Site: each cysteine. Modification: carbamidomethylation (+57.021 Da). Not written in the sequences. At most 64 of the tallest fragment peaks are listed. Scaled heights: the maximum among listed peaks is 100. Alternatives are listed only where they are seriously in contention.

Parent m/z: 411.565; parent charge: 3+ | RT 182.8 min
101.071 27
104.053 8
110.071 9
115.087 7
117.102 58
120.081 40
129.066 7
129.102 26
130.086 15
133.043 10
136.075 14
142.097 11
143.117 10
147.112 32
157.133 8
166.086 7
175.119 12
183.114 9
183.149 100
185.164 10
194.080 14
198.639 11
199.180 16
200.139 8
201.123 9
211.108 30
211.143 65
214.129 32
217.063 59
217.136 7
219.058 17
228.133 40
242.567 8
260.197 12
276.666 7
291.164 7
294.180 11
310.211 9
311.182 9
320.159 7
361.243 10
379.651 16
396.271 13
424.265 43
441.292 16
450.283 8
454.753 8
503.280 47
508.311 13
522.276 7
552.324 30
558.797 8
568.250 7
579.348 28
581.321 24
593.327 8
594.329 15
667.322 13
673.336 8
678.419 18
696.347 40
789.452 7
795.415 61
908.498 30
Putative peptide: VQPLVDMFRK, 0.99
Chemical formula: C56H93N15O14S; Explained intensity: 37%; From protein: Tudor domain-containing protein 7 (TDRD7, Q8NHU6); Protein's organism: Homo sapiens; Order not shown by the fragments: V1-Q2, F8-R9
Fragment assignments: 101.071 is immonium Q; 104.053 is immonium M; 120.081 is immonium F; 129.102 is y1-H2O; 130.086 is y1-NH3; 147.112 is y1; 200.139 is a2; 211.108 is b2-NH3; 228.133 is b2; 291.164 is y4^2+; 310.211 is internal PLV; 450.283 is y3; 454.753 is y7^2+; 503.280 is y8^2+; 558.797 is y9-NH3^2+; 581.321 is y4; 696.347 is y5; 795.415 is y6; 908.498 is y7

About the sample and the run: The sample was sourced from Homo sapiens. The sample: material: primary fallopian tube epithelial cells. Digested with trypsin. Fragmentation technique: HCD.